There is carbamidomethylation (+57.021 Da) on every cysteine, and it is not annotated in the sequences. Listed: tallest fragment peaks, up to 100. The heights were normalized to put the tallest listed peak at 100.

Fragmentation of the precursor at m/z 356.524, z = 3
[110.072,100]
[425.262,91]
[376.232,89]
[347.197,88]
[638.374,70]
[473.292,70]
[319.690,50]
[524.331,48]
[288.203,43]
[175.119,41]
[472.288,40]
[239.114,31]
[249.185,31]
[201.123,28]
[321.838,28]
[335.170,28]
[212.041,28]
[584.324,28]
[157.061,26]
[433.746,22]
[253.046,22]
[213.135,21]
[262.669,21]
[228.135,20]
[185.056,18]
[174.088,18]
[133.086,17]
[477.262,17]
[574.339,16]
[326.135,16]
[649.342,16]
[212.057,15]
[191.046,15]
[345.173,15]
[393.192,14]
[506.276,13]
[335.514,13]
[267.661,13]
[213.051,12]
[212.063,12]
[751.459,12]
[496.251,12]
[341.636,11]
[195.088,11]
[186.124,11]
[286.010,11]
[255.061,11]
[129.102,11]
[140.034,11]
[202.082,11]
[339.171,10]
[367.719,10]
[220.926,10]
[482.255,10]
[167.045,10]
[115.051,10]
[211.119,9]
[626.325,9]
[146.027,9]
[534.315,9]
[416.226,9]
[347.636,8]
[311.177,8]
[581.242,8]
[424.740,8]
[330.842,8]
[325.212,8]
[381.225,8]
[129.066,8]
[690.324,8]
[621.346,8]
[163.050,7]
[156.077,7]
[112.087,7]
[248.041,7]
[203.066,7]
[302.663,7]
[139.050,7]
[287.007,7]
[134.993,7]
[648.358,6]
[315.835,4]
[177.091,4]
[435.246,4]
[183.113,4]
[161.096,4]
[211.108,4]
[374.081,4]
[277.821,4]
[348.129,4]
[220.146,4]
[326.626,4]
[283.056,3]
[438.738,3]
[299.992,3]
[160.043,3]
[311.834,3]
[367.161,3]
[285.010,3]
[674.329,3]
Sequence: NSDLNVHLR (secure)
Modifications: none
Elemental formula: C44H74N16O15
Organism: Homo sapiens
Neutral mass: 1066.550 Da
What each peak is: 175.119: y1 +R, 288.203: y2 +L, 425.262: y3 +H, 213.135: y3²⁺, 524.331: y4 +V, 262.669: y4²⁺, 638.374: y5 +N, 319.690: y5²⁺, 751.459: y6 +L, 376.232: y6²⁺, 433.746: y7²⁺ +D, 477.262: y8²⁺ +S, 202.082: b2 +NS, 621.346: y5-NH3, 311.177: y5-NH3²⁺, 367.719: y6-NH3²⁺, 424.740: y7-H2O²⁺, 185.056: b2-NH3, 174.088: a2, 203.066: internal SD, 228.135: internal LN, 110.072: immonium H, 112.087: immonium R-NH3

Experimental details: Taxonomy: Homo sapiens. Sample conditions: strain: U2OS; material: cells; method: Q Exactive HF; fraction: F2. Protease for the digest: trypsin. Frag. method: HCD.